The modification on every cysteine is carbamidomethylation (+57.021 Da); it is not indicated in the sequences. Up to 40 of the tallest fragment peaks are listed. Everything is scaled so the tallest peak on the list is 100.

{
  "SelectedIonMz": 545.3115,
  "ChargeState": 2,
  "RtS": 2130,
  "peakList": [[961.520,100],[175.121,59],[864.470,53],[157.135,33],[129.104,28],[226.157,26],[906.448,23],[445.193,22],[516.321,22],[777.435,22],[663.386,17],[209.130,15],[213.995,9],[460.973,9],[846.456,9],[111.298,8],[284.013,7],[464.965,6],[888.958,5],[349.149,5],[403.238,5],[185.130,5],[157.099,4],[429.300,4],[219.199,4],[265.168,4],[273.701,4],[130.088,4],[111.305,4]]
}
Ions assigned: y8 (961.520), y1 (175.121), y7 (864.470), b2 (226.157), y4 (516.321), y6 (777.435), y5 (663.386), b2-NH3 (209.130), y7-H2O (846.456), y3 (403.238)
Best match: KPSNFLLDR
Confidence: confident, 99%
Lower-ranked matches: none
Chemical formula: C49H80N14O14
Monoisotopic mass: 1088.5978 Da
Error: +9.7 ppm
From protein: PHD finger protein 13 (PHF13, Q86YI8)
Taxon: Homo sapiens
Neutral mass: 1088.608 Da
Residues whose order the peaks leave open: L7-D8

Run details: Species: Homo sapiens. How were the ions fragmented? By HCD.